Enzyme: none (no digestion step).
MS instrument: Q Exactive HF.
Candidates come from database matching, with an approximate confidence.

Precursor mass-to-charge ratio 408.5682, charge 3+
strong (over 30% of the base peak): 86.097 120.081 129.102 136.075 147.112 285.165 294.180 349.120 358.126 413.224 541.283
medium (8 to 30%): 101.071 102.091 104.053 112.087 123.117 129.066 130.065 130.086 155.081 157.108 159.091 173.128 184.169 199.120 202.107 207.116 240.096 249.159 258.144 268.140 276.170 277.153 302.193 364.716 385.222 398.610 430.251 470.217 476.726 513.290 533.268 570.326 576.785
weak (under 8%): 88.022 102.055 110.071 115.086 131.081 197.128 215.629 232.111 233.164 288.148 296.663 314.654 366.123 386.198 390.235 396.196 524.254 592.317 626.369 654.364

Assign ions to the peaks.
y1+ +K (147.112), y2+ +F (294.180), y4+ +YI (570.326), b2+ +RQ (285.165), b3+ +Q (413.224), b3++ (207.116), b4+ +Q (541.283), b5+ +L (654.364), y1-H2O+ (129.102), y1-NH3+ (130.086), y2-H2O+ (276.170), y2-NH3+ (277.153), y3-NH3+ (390.235), b2-NH3+ (268.140), b3-NH3+ (396.196), b4-NH3+ (524.254), a4+ (513.290), a5+ (626.369), int. QQLY (533.268), immonium L/I (86.097), immonium Q (101.071), immonium R-NH3 (112.087), immonium F (120.081), immonium Y (136.075)

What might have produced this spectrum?
RQQQLYIFK
Posterior probability: 0.99

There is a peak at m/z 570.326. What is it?
m/z 570.326: y4+, the last 4 residues (YIFK), charge 1+.

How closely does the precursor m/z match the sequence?
The theoretical value, m/z 408.5680, yields a relative error of +0.4 ppm.